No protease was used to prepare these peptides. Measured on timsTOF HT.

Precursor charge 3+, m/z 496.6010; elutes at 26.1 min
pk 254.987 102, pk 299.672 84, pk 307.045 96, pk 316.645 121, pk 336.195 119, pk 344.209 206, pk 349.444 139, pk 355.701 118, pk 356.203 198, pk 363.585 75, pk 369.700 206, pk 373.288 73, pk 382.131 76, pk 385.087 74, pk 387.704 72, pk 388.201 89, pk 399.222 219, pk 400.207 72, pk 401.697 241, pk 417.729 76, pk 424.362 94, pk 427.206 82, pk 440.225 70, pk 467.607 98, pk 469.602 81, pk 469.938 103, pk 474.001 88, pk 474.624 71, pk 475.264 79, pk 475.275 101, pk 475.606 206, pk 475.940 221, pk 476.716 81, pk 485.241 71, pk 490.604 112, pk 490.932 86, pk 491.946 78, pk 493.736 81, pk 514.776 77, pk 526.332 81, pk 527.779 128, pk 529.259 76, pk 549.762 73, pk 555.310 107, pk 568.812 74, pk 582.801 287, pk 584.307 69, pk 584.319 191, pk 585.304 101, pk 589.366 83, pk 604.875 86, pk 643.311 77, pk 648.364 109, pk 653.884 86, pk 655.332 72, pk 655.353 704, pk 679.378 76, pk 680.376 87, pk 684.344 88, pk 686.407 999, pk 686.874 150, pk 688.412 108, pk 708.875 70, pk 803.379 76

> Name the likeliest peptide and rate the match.
  AGLRGEAM[Oxidation]PSELKL - 99%

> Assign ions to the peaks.
373.288 [y3]; 401.697 [b8^2+]; 490.604 [precursor-H2O^3+]; 490.932 [precursor-NH3^3+]; 493.736 [b10^2+]; 584.319 [b6]; 589.366 [y5]; 655.353 [b7]; 680.376 [y12^2+]; 686.407 [y6]; 708.875 [y13^2+]

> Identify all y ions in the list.
y3, y5, y6, y12 and y13.

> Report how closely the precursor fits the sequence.
Computed m/z 496.6011, giving -0.1 ppm error.